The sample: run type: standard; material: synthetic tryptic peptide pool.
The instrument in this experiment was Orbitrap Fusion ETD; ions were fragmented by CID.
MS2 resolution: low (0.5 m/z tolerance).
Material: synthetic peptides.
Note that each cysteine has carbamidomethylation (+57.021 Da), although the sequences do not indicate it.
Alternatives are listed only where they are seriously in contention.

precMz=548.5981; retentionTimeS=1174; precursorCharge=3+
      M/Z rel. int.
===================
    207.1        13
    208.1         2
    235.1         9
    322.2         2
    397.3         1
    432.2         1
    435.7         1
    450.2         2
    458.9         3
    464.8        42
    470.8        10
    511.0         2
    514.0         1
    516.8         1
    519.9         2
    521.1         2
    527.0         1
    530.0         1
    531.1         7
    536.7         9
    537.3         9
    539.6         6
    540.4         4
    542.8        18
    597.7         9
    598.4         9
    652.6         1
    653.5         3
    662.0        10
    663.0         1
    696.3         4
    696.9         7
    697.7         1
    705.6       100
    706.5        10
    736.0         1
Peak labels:
| m/z | ion |
|---|---|
| 207.1 | a2 |
| 235.1 | b2 |
| 464.8 | y13-H2O 3+ |
| 470.8 | y13 3+ |
| 519.9 | y14 3+ |
| 537.3 | b5 |
| 542.8 | precursor-H2O 3+ |
| 597.7 | y11 2+ |
| 662.0 | y12 2+ |
| 696.3 | y13-H2O 2+ |
| 705.6 | y13 2+ |
Peptide call: SFSQSSNLATHQTVH, probability 90%
Elemental formula: C69H106N22O25; Calculated mass: 1642.7699 Da; Precursor mass error: +1.5 ppm; Intensity explained: 74%